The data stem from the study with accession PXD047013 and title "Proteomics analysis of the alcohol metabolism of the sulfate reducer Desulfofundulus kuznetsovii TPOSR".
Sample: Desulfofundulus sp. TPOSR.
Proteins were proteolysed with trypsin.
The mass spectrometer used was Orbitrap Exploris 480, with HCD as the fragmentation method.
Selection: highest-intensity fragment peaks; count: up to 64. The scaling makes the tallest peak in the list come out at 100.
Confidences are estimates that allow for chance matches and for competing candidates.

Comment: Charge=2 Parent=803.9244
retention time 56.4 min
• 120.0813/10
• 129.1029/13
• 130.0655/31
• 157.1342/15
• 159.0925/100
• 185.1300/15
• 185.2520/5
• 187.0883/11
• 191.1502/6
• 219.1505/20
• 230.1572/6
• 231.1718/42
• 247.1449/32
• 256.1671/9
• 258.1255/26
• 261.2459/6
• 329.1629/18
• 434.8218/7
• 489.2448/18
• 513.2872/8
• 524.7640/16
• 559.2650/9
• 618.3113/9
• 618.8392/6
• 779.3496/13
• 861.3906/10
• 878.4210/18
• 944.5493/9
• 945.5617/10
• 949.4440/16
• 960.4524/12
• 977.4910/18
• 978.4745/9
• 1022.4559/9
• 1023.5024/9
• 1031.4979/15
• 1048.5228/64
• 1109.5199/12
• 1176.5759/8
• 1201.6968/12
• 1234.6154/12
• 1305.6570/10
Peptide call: VFMTGNEVVAWAALV [very strong]
PTMs: none; Elemental formula: C75H115N17O20S; Intensity explained: 65%; Protein: 2-oxoglutarate ferredoxin oxidoreductase subunit alpha (SAMN02745219_02100, A0A1M6HUB1); Location: 12-26; Neutral mass: 1605.834 Da
Identified fragments:
231.1718 y2
247.1449 b2
779.3496 b7
878.4210 b8
977.4910 b9
1048.5228 b10
1234.6154 b11
1305.6570 b12
861.3906 b8-NH3
960.4524 b9-NH3
1031.4979 b10-NH3
219.1505 a2
157.1342 int(AL-CO)
185.1300 int(AL)
256.1671 int(AAL)
258.1255 int(AW)
329.1629 int(AWA)
120.0813 Imm-F
159.0925 Imm-W